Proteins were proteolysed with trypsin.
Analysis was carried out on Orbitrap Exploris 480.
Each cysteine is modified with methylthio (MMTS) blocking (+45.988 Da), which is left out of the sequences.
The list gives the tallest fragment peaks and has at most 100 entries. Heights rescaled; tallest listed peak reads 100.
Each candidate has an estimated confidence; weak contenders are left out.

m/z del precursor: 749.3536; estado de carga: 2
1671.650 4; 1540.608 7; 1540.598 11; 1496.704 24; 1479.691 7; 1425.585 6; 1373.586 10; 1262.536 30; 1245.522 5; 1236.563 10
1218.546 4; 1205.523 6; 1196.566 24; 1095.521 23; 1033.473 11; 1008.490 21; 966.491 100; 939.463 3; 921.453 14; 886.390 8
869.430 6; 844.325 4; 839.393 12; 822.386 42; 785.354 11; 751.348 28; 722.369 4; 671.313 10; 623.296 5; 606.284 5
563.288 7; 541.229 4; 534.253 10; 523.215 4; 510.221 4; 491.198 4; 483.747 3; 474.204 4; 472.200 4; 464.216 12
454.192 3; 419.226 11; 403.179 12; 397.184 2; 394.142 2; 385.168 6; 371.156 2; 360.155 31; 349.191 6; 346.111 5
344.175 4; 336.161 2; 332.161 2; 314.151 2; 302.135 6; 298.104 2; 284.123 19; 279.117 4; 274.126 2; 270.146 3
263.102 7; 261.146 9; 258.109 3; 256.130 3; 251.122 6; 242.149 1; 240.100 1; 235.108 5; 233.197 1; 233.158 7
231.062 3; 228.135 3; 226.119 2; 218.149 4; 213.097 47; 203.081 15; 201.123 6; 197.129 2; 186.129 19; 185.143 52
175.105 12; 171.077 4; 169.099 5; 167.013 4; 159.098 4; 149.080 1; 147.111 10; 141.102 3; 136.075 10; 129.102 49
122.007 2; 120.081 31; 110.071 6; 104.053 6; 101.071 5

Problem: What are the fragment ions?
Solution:
147.111	y1
218.149	y2
349.191	y3
464.216	y4
563.288	y5
751.348	y7
822.386	y8
921.453	y9
1008.490	y10
1095.521	y11
1196.566	y12
302.135	b3
403.179	b4
129.102	y1-H2O
201.123	y2-NH3
332.161	y3-NH3
284.123	b3-H2O
385.168	b4-H2O
472.200	b5-H2O
1262.536	b13-H2O
228.135	internal-VAG
104.053	immonium M

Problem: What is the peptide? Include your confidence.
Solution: DSVTSSVAGMVDMAK
Estimated confidence: 0.90

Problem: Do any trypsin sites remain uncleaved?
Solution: No missed sites.

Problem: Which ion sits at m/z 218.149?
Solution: The m/z 218.149 peak is y2, meaning the last 2 residues (AK), charge 1+.